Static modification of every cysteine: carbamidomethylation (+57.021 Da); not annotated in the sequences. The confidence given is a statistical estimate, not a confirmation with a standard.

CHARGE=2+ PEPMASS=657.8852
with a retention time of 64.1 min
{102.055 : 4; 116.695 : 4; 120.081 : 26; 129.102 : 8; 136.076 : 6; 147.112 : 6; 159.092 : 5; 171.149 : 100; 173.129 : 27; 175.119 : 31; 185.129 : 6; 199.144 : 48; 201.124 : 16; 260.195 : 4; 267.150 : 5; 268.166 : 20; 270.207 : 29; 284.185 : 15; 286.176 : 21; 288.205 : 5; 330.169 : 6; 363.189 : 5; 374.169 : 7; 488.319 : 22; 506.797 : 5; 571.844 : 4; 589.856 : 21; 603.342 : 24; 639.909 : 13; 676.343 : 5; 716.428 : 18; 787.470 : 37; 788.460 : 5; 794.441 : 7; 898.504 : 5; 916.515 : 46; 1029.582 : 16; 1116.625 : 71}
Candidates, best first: {"VVSLEALDSLLR": "99%"}
Elemental formula: C58H103N15O19
Precursor error: +0.3 ppm
Backbone bonds with an ion: 9 of 11
Protein: Lipoprotein (MXAN_7366, Q1CVV0)
Taxon: Myxococcus xanthus
Precursor neutral mass: 1313.756 Da
Fragment annotation: {"a2": 171.15, "y10": 1116.63, "b2": 199.14, "y8": 916.52, "y7": 787.47, "y1": 175.12, "SL-CO internal": 173.13, "y5": 603.34, "y4": 488.32, "b3": 286.18, "b3-H2O": 268.17, "y6": 716.43, "y9": 1029.58, "SL internal": 201.12, "AL internal": 185.13, "SLE internal": 330.17, "y8-H2O": 898.50, "y2": 288.21, "E immonium": 102.06}

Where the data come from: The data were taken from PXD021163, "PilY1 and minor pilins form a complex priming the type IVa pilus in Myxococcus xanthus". This sample is of Myxococcus xanthus DK 1622 origin. Sample conditions: strain: DK1622 derivative. Protein cleavage by trypsin. Acquisition was done on Q Exactive.